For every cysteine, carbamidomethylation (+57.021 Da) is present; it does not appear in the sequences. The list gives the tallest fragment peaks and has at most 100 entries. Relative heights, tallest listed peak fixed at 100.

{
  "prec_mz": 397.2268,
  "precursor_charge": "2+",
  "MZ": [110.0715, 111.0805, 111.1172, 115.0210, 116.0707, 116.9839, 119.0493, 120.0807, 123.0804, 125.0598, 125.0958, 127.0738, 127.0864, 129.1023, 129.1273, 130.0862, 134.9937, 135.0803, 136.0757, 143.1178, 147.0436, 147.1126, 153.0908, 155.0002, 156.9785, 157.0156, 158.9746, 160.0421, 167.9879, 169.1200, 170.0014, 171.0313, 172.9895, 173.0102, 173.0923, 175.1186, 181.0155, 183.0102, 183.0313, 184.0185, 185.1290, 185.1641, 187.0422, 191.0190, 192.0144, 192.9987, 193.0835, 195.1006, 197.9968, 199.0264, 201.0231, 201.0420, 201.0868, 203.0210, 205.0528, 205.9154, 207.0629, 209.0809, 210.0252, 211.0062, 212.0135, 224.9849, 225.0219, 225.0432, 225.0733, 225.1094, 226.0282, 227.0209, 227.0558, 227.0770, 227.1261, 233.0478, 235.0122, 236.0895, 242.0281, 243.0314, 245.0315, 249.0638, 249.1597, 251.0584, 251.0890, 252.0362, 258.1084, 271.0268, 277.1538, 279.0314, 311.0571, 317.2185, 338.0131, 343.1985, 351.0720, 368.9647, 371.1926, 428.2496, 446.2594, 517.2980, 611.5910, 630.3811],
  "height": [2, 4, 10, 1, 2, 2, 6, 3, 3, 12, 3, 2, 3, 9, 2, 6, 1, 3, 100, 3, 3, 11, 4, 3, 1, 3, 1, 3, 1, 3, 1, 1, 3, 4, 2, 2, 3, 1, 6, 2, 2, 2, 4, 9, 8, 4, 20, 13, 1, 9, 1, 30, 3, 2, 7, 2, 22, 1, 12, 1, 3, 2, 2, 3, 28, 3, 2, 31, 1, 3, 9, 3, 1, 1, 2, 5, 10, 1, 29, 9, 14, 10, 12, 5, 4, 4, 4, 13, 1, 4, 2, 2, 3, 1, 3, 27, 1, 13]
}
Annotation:
- 136.0757: Y immonium
- 249.1597: a2
- 517.2980: y5
- 317.2185: y3
- 630.3811: y6
- 258.1084: int. AEG
- 147.1126: y1
- 129.1023: y1-H2O
- 130.0862: y1-NH3
- 277.1538: b2
- 446.2594: y4
- 371.1926: int. LAEG
- 428.2496: y4-H2O
Best hit: YLAEGLK (95%)
Elemental formula: C37H60N8O11
Calculated mass: 792.4382 Da
Share of listed intensity explained: 35%
Observed mass: 792.439 Da

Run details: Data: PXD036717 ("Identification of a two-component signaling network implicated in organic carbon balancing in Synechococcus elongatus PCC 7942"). Taxon: Synechococcus elongatus PCC 7942 = FACHB-805. The sample: strain: PCC 7942; material: cells; genotype: sucrose export strain (CscB-SPS); extract: streptavidin-enriched biotinylated proteins; comparison: ManS-APEX2 bait versus parent strain without fusion. Enzyme used for proteolysis: trypsin. The measurements were made on Q Exactive. These are deconvoluted peaks, so an ion of higher charge, the precursor included, can appear at its 1+ m/z.